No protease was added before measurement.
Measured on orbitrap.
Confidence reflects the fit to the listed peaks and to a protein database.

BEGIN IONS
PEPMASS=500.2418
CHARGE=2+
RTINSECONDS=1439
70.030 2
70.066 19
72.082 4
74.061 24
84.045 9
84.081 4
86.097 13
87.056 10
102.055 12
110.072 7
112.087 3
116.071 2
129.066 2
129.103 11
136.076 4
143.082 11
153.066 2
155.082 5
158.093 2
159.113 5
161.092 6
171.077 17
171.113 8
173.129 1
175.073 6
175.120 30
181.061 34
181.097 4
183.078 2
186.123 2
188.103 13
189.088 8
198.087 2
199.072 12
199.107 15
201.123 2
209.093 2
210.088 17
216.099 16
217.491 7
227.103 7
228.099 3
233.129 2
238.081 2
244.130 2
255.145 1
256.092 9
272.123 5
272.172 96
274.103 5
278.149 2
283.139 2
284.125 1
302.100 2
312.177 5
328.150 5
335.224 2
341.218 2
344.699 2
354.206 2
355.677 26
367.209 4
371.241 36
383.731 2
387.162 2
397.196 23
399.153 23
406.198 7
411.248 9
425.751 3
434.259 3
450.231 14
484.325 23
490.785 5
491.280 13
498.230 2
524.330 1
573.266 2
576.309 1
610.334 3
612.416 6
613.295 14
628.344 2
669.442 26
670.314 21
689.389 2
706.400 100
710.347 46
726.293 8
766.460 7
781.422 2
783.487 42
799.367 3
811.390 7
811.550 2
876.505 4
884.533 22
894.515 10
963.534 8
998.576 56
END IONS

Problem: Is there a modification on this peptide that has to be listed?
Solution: Negative.

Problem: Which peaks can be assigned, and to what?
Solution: 175.12 (y1+ +R); 450.23 (y4+ +STS); 613.30 (y5+ +Y); 710.35 (y6+ +P); 355.68 (y6++); 811.39 (y7+ +T); 406.20 (y7++); 189.09 (b2+ +TS); 158.09 (y1-NH3+); 397.20 (y7-H2O++); 171.08 (b2-H2O+); 272.12 (b3-H2O+); 74.06 (a1+); 161.09 (a2+); 70.07 (imm P); 112.09 (imm R-NH3); 136.08 (imm Y)

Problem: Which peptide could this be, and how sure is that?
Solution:
- TSTPYSTSR (0.98)
Probable second peptide in the scan: NTNGKIPVR, charge 2, m/z 499.79; its peaks: 216.10 (b2+); 371.24 (y3+); 387.16 (b4+); 484.33 (y4+); 612.42 (y5+); 628.34 (b6+); 669.44 (y6+); 783.49 (y7+); 884.53 (y8+)